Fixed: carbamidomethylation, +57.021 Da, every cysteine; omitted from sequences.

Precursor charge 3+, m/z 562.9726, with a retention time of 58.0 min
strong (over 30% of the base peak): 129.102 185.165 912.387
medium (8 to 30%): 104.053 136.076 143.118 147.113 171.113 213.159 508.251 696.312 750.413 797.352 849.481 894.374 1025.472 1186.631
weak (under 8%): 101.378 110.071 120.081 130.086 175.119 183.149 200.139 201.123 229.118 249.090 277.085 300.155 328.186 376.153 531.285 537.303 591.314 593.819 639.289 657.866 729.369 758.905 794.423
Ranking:
1. VAMAKPENADVTISLK, probability 0.90
Modified residues: none; Calculated mass: 1685.9022 Da; Precursor mass error: -3.7 ppm; Cleavages seen: 5 of 15; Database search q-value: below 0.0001; Precursor neutral mass: 1685.896 Da; Residues the ladder does not order: M3-A4, P6-L15
Peaks accounted for:
| m/z | ion |
|---|---|
| 104.05 | Imm-M |
| 129.10 | y1-18 |
| 130.09 | y1-17 |
| 143.12 | a2 |
| 147.11 | y1 |
| 171.11 | b2 |
| 593.82 | y11^2 |
| 657.87 | y12^2 |
| 758.91 | y14^2 |
| 794.42 | y15^2 |
| 1186.63 | y11 |
Probable co-eluting peptide: VIDTGMGFER [z=2] - y1 175.12, b2 213.16, b3 328.19, y4 508.25, y5 639.29, y6 696.31, y8 912.39, y9 1025.47

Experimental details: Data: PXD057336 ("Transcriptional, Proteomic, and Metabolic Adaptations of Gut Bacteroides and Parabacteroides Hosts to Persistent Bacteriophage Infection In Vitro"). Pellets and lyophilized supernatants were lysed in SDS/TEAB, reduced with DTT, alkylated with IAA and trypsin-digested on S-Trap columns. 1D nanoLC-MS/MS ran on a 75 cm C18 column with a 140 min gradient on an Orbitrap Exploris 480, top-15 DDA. enzyme=trypsin. Acquisition: HCD on Orbitrap Exploris 480.